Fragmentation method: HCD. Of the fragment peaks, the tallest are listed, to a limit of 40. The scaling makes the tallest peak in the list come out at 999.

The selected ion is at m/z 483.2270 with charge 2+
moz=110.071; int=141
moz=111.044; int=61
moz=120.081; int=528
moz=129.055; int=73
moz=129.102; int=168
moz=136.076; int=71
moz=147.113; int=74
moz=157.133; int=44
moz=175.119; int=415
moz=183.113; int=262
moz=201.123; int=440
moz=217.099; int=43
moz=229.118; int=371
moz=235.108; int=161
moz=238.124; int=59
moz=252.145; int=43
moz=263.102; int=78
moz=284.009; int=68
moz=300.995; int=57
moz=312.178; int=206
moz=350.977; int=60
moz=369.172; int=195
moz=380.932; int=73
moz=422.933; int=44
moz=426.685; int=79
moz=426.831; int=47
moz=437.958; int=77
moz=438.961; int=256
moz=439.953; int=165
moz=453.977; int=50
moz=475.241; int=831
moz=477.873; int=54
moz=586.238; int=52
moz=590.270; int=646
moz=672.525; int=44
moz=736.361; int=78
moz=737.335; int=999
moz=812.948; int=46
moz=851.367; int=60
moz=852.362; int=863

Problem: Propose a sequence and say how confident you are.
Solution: LDFN[Deamidated]YHR, firm

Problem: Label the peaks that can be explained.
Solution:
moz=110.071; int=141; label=H immonium
moz=111.044; int=61; label=n/a
moz=120.081; int=528; label=F immonium
moz=129.055; int=73; label=n/a
moz=129.102; int=168; label=n/a
moz=136.076; int=71; label=Y immonium
moz=147.113; int=74; label=n/a
moz=157.133; int=44; label=n/a
moz=175.119; int=415; label=y1
moz=183.113; int=262; label=n/a
moz=201.123; int=440; label=a2
moz=217.099; int=43; label=n/a
moz=229.118; int=371; label=b2
moz=235.108; int=161; label=int. DF-28
moz=238.124; int=59; label=n/a
moz=252.145; int=43; label=n/a
moz=263.102; int=78; label=int. DF
moz=284.009; int=68; label=n/a
moz=300.995; int=57; label=n/a
moz=312.178; int=206; label=y2
moz=350.977; int=60; label=n/a
moz=369.172; int=195; label=y5(2+)
moz=380.932; int=73; label=n/a
moz=422.933; int=44; label=n/a
moz=426.685; int=79; label=y6(2+)
moz=426.831; int=47; label=n/a
moz=437.958; int=77; label=n/a
moz=438.961; int=256; label=n/a
moz=439.953; int=165; label=n/a
moz=453.977; int=50; label=n/a
moz=475.241; int=831; label=y3
moz=477.873; int=54; label=n/a
moz=586.238; int=52; label=n/a
moz=590.270; int=646; label=y4
moz=672.525; int=44; label=n/a
moz=736.361; int=78; label=n/a
moz=737.335; int=999; label=y5
moz=812.948; int=46; label=n/a
moz=851.367; int=60; label=n/a
moz=852.362; int=863; label=y6

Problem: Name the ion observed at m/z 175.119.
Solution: The ion at m/z 175.119 is y1, corresponding to the last residue (R), charge 1+.

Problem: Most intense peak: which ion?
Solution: The annotation at m/z 737.335 is y5, which stands for the last 5 residues (FNYHR), charge 1+.

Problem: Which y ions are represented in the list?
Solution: y1, y2, y3, y4, y5 and y6.